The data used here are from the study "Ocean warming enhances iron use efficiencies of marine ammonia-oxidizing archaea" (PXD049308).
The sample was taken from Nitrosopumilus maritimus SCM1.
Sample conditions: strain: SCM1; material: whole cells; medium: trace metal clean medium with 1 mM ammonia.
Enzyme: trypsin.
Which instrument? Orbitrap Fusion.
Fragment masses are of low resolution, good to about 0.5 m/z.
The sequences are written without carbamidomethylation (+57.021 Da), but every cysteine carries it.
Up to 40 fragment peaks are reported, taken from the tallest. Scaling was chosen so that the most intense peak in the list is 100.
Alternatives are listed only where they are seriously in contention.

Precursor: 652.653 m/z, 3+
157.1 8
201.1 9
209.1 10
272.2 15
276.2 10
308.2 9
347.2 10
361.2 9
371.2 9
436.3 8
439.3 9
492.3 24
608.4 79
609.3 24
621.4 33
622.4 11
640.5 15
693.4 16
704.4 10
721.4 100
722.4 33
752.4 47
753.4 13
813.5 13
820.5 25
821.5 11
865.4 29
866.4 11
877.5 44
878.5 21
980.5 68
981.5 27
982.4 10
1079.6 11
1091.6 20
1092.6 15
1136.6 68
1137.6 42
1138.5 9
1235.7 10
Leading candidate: HAVQGDIVGVDLMESEEK
Est. probability: 99%
PTMs: none
Formula: C82H134N22O31S
Explained intensity: 90%
Protein: Lysine biosynthesis enzyme LysX (Nmar_1295, A9A1L2)
Protein positions: 226-243
Residues whose order the peaks leave open: H1-A2, G5-D6, S15-E16, E17-K18
What each peak is:
276.2  y2
492.3  y4
621.4  y5
752.4  y6
865.4  y7
980.5  y8
1079.6  y9
1136.6  y10
1235.7  y11
209.1  b2
308.2  b3
436.3  b4
608.4  b6
721.4  b7
361.2  b7^2+
820.5  b8
877.5  b9
439.3  b9^2+
1091.6  b11
704.4  b7-17
693.4  a7
609.3  b6 13C
622.4  y5 13C
722.4  b7 13C
753.4  y6 13C
821.5  b8 13C
866.4  y7 13C
878.5  b9 13C
981.5  y8 13C
1092.6  b11 13C
1137.6  y10 13C